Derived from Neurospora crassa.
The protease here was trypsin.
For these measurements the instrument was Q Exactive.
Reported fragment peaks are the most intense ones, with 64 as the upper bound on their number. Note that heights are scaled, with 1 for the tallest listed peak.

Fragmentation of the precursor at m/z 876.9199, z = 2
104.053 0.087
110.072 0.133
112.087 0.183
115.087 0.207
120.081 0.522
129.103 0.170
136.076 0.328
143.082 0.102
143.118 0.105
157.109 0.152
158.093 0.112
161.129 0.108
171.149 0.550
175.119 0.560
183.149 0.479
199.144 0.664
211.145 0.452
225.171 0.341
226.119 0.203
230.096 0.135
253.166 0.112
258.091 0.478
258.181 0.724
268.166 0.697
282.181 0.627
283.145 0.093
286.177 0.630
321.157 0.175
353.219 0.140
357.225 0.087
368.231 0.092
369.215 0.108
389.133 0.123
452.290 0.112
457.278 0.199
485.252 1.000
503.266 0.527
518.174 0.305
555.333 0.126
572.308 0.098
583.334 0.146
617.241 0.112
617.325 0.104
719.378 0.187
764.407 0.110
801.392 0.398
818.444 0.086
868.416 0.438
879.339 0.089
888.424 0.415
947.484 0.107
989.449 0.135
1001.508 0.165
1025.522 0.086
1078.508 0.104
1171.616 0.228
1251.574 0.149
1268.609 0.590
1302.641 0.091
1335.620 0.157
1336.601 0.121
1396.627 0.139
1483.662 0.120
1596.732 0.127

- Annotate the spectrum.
  112.09: imm(R-NH3)
120.08: imm(F)
136.08: imm(Y)
157.11: y1-H2O
158.09: y1-NH3
175.12: y1
253.17: b2-NH3
321.16: y2-NH3
357.23: b3
485.25: y3
764.41: b6
868.42: precursor-NH3(2+)
989.45: y8
1025.52: b8
1251.57: b11-NH3
1268.61: b11
1396.63: y11
1483.66: y12
1596.73: y13

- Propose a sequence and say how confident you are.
  RISPYFFNAGDFYR
Confidence: very likely

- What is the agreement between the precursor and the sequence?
  m/z calculated: 876.9283. Resulting error: -9.5 ppm.

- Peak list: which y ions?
  y1, y3, y8, y11, y12 and y13.

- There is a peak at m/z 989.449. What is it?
  For m/z 989.449, the assignment is y8: the last 8 residues (FNAGDFYR), charge 1+.